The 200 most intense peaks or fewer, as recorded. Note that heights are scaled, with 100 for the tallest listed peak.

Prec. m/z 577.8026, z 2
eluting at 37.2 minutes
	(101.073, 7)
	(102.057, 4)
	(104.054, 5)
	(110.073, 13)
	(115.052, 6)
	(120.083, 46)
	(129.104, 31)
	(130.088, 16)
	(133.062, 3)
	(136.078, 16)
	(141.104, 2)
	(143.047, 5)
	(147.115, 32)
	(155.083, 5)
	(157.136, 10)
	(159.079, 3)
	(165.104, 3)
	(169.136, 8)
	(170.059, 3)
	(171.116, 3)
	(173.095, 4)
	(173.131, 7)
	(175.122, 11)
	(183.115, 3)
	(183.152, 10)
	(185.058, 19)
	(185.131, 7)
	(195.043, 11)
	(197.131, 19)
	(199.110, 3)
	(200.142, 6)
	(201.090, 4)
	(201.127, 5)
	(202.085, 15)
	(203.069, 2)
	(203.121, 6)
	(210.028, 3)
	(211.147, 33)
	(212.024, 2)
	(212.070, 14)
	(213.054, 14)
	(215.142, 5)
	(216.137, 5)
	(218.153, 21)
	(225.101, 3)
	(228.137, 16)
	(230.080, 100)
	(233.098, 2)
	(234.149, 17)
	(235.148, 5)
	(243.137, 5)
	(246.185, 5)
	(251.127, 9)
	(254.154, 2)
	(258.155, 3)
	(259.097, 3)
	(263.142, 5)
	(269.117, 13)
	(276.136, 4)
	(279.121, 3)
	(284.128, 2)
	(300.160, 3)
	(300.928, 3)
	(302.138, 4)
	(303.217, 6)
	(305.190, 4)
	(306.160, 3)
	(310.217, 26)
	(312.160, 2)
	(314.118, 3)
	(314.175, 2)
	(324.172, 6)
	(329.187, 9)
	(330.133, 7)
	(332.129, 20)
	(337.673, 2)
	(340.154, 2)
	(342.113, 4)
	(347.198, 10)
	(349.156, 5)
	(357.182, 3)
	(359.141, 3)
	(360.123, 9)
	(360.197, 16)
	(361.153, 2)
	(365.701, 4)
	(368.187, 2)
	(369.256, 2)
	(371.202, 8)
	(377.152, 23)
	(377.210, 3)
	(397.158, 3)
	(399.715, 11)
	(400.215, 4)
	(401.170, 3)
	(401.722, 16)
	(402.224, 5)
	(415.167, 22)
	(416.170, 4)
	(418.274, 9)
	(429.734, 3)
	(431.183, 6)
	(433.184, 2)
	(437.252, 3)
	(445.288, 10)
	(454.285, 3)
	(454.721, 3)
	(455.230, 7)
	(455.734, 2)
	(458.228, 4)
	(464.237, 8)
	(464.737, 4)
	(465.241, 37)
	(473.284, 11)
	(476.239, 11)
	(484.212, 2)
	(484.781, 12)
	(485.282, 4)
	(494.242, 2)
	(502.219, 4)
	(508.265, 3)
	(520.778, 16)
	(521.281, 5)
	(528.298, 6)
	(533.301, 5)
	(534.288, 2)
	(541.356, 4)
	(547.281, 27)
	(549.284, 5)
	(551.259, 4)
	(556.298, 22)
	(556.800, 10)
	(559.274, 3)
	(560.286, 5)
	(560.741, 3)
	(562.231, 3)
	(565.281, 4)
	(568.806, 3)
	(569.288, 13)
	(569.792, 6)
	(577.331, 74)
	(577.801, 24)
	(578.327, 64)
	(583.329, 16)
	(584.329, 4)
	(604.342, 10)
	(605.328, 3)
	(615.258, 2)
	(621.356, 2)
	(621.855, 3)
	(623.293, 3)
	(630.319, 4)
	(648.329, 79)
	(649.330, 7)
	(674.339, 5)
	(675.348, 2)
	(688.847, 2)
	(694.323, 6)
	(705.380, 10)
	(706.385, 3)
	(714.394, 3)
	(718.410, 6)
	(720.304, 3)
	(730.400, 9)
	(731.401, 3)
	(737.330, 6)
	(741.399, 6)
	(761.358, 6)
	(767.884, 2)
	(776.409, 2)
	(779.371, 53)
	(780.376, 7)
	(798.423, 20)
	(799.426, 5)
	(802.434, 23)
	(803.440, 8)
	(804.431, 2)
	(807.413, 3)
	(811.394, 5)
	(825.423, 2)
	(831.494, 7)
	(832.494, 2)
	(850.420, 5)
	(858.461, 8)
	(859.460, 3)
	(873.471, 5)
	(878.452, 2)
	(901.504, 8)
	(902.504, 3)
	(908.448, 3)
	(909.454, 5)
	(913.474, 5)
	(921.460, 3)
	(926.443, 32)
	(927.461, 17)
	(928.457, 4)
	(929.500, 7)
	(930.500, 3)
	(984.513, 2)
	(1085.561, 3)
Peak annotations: y_1 at 147.115, y_2 at 234.149, y_3 at 305.190, y_4 at 418.274, y_5 at 533.301, y_6 at 604.342, y_7 at 741.399, y_7++ at 371.202, y_8 at 798.423, y_8++ at 399.715, y_9 at 927.461, y_9++ at 464.237, y_10++ at 520.778, b_1 at 115.052, b_2 at 228.137, b_3 at 357.182, b_5 at 551.259, b_5++ at 276.136, b_7 at 737.330, b_8 at 850.420, b_9 at 921.460, y_1-H2O at 129.104, y_1-NH3 at 130.088, y_2-H2O at 216.137, y_9-H2O at 909.454, y_9-H2O++ at 455.230, a_2 at 200.142, a_3 at 329.187, parent-NH3++ at 569.288, parent++ at 577.801, E immonium at 102.057, H immonium at 110.073, y_8++ isotope at 400.215, y_9-H2O++ isotope at 455.734, y_9++ isotope at 464.737, y_10++ isotope at 521.281, parent-NH3++ isotope at 569.792, y_8 isotope at 799.426, y_9 isotope at 928.457
Proposed sequence: (+43.01)-ALEGHADLASK
How sure: 85%
Formula: C48H79N15O18 | Backbone bonds with an ion: 10 of 10 | Precursor neutral mass: 1153.591 Da | Order taken from the database: none

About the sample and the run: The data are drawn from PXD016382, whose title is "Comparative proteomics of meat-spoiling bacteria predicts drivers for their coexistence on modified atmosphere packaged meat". Recorded for this sample: material: bacterial cells; medium: meat simulation medium; time: exponential growth phase. Proteolytic enzyme: trypsin. For these measurements the instrument was Q Exactive HF-X and fragmentation was done by HCD.